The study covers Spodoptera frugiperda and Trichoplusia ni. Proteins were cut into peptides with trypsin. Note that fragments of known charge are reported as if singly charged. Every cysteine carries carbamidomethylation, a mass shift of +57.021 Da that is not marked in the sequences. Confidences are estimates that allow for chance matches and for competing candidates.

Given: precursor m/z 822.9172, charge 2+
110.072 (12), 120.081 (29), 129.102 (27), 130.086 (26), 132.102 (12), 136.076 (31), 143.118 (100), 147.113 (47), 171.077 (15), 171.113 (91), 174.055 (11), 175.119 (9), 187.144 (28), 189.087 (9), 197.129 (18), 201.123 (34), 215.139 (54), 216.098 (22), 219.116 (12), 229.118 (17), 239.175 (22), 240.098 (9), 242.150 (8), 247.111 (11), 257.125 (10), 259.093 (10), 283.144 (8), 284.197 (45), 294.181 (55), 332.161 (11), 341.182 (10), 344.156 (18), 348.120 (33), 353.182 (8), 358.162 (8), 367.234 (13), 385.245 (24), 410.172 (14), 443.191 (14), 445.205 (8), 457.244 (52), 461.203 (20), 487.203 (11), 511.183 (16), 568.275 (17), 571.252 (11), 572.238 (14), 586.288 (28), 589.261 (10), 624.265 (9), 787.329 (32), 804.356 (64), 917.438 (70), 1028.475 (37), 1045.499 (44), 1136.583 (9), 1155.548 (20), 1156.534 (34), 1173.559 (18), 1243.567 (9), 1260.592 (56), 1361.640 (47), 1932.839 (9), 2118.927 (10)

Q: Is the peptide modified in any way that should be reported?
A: Yes - dioxidation on W9.

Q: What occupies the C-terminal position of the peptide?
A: Lysine [K].

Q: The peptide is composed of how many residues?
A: The peptide has 13 residues.

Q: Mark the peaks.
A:
imm F: 120.081
y1-H2O: 129.102
y1-NH3: 130.086
imm Y: 136.076
a2: 143.118
y1: 147.113
TS-H2O internal: 171.077
b2: 171.113
LT-CO internal: 187.144
TS internal: 189.087
LT-H2O internal: 197.129
LT internal: 215.139
SQ internal: 216.098
QL internal: 242.150
QQ internal: 257.125
b3: 284.197
y2: 294.181
LW(+31.99) internal: 332.161
SQQ internal: 344.156
W(+31.99)E internal: 348.120
b4-H2O: 367.234
b4: 385.245
LW(+31.99)E-H2O internal: 443.191
TSQQ internal: 445.205
y3: 457.244
LW(+31.99)E internal: 461.203
W(+31.99)EY internal: 511.183
y4-H2O: 568.275
y4: 586.288
QLW(+31.99)E internal: 589.261
LW(+31.99)EY internal: 624.265
y5-NH3: 787.329
y5: 804.356
y6: 917.438
y7-NH3: 1028.475
y7: 1045.499
y8-H2O: 1155.548
y8-NH3: 1156.534
y8: 1173.559
y9-NH3: 1243.567
y9: 1260.592
y10: 1361.640

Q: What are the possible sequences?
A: GLLTSQQLW(+31.99)EYFK
Posterior probability: 0.90